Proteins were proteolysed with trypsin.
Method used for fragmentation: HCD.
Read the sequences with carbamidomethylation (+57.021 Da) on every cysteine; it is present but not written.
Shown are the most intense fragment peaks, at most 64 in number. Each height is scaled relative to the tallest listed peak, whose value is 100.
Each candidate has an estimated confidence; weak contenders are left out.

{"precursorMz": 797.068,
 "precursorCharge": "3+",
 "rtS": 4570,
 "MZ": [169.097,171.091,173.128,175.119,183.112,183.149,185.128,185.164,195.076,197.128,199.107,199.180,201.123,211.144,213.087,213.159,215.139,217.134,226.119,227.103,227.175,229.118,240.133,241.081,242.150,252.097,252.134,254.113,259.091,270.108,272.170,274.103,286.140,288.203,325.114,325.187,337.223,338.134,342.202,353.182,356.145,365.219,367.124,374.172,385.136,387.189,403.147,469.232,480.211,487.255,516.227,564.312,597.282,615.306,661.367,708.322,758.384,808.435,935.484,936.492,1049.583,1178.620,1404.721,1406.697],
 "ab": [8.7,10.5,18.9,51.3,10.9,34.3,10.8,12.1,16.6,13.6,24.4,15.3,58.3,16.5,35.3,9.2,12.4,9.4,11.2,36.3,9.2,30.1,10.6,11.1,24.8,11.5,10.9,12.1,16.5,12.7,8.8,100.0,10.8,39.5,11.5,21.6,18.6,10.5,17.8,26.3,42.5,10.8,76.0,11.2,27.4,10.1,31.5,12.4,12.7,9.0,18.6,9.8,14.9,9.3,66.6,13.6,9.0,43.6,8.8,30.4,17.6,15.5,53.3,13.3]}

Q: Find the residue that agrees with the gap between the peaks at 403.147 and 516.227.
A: A difference of 113.080 is observed; it matches leucine or isoleucine (L/I), residue mass 113.084.

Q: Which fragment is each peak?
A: 175.119 -> y1 +R | 288.203 -> y2 +L | 564.312 -> y4 +FE | 661.367 -> y5 +P | 808.435 -> y6 +F | 936.492 -> y7 +Q | 1049.583 -> y8 +L | 1178.620 -> y9 +E | 1404.721 -> y11 +PE | 403.147 -> b4 | 516.227 -> b5 +L | 758.384 -> y12-NH3^2+ | 213.087 -> b2-H2O | 270.108 -> b3-H2O | 385.136 -> b4-H2O | 274.103 -> TGD internal | 286.140 -> GDL internal | 338.134 -> PEE-H2O internal | 342.202 -> DLL internal | 356.145 -> PEE internal | 374.172 -> PFE internal | 387.189 -> TGDL internal | 469.232 -> PEEL internal | 487.255 -> PFEL internal

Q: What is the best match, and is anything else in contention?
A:
1. (+42.01)-STGDLLDIQPEELQFPFELR (near certain, 99%)

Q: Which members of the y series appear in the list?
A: y1, y2, y4, y5, y6, y7, y8, y9 and y11.

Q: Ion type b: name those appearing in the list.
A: b4 and b5.

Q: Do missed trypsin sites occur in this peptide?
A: Zero missed sites.